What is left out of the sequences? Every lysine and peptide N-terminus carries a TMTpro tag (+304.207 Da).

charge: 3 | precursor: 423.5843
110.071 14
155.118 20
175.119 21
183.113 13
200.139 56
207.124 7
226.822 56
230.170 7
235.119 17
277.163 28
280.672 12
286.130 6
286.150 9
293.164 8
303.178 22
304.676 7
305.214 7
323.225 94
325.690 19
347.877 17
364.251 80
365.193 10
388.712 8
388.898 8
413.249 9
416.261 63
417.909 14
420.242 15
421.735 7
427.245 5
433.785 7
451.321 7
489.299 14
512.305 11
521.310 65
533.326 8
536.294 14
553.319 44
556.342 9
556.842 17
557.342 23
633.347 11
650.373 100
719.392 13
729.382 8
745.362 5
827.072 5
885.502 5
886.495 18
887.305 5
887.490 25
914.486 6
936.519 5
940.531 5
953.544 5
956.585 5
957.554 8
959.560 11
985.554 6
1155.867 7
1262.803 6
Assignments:
175.12: y1
303.18: y2
416.26: y3
553.32: y4
277.16: y4^2+
650.37: y5
325.69: y5^2+
427.25: b5^2+
286.15: y2-NH3
536.29: y4-NH3
633.35: y5-NH3
719.39: y6-H2O
417.91: precursor-NH3^3+
110.07: imm. H
305.21: intact tag
Ranked matches: {"NISPHLQR": 0.99}
Theoretical neutral mass: 1267.7322 Da
Share of listed intensity explained: 34%
Measured neutral mass: 1267.731 Da
Order taken from the database: N1-S3

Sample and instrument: The proteins underwent trypsin digestion. The spectra were recorded on Orbitrap Fusion Lumos.